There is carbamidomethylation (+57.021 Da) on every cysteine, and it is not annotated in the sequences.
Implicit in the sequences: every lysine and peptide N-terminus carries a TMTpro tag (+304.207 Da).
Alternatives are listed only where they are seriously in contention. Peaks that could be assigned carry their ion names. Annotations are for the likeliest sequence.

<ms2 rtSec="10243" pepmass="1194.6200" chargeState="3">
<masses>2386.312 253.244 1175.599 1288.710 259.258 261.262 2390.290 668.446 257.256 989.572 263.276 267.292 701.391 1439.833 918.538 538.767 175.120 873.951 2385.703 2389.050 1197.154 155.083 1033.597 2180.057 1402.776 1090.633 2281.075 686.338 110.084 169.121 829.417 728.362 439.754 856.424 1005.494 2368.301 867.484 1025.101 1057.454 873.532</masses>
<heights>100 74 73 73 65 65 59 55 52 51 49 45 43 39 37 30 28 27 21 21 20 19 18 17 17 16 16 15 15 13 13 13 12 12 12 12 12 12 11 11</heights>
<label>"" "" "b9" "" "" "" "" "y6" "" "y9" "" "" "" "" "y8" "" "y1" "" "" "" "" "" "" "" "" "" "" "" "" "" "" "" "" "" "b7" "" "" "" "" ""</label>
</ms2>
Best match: DSVNPGMAVLLGCGALSSTCGQLASYPLALVR
P(correct): 0.60
Observed mass: 3580.838 Da

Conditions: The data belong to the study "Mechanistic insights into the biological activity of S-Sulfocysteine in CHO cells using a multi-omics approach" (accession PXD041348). Organism(s): Cricetulus griseus. Digestion of the proteins employed trypsin. Analysis was carried out on timsTOF Pro.